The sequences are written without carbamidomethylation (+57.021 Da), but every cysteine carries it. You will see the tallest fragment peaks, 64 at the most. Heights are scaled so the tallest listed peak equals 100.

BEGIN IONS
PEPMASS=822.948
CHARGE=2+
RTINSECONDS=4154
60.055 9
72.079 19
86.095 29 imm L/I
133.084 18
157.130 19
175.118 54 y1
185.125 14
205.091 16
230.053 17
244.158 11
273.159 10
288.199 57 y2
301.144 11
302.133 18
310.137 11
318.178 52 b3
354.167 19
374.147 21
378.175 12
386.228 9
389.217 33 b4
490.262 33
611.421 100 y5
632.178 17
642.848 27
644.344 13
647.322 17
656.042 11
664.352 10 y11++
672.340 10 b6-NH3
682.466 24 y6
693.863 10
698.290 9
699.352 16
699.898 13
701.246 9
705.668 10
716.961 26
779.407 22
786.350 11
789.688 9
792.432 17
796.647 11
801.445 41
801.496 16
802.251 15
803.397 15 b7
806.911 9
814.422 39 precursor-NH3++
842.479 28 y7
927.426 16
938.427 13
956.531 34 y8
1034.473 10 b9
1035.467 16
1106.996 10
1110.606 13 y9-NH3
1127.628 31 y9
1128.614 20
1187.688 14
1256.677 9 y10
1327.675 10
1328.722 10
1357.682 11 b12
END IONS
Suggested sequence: GFIAEK[Carbamyl]NCAPLILR, probability 90%
Chemical formula: C73H121N21O20S | Calculated monoisotopic mass: 1643.8817 Da | Intensity explained: 44% | Order not shown by the fragments: G1-I3, P10-I12

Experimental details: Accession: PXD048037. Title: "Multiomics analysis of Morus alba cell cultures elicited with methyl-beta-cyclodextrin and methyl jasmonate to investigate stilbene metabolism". Organism of origin: Morus alba. The sample: material: suspension culture cells; extract: total protein, phenol extraction, tryptic digest. Proteins were cut into peptides with trypsin. Fragment spectra were generated by CID and measured on 6550 iFunnel Q-TOF LC/MS.